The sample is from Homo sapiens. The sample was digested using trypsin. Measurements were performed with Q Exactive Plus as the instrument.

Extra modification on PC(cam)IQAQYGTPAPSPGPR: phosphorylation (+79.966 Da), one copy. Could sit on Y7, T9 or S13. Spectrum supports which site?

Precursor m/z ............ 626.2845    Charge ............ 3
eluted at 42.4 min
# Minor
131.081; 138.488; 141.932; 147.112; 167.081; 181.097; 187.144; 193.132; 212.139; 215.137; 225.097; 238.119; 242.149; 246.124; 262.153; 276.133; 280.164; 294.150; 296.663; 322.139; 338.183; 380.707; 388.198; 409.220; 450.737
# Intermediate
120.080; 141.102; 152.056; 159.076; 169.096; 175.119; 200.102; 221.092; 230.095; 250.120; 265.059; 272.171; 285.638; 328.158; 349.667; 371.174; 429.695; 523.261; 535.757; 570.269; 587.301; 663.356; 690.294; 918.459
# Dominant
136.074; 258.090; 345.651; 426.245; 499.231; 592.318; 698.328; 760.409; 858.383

The ions y6^2 at 345.651, y6 at 690.294 and y8 at 858.383 fit S13 and not T9. y6^2 at 345.651, y6 at 690.294 and y8 at 858.383 will fit S13 but will not fit Y7. The site is S13: PC(cam)IQAQYGTPAPS(ph)PGPR.

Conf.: 0.99
Fragment ions: {"131.081": "int(GT-CO)", "136.074": "Imm-Y", "141.102": "int(PA-CO)", "159.076": "int(GT)", "169.096": "int(PA)", "175.119": "y1", "200.102": "int(QA)", "221.092": "int(YG)", "230.095": "a2", "242.149": "int(IQ)", "258.090": "b2", "265.059": "int(PS(ph))", "272.171": "y2", "296.663": "y6-H3PO4^2", "322.139": "int(YGT)", "328.158": "int(QAQ)", "345.651": "y6^2", "371.174": "b3", "380.707": "y8-H3PO4^2", "409.220": "y4-NH3", "426.245": "y4", "429.695": "y8^2", "499.231": "b4", "570.269": "b5", "592.318": "y6-H3PO4", "663.356": "y7-H3PO4", "690.294": "y6", "698.328": "b6", "760.409": "y8-H3PO4", "858.383": "y8"}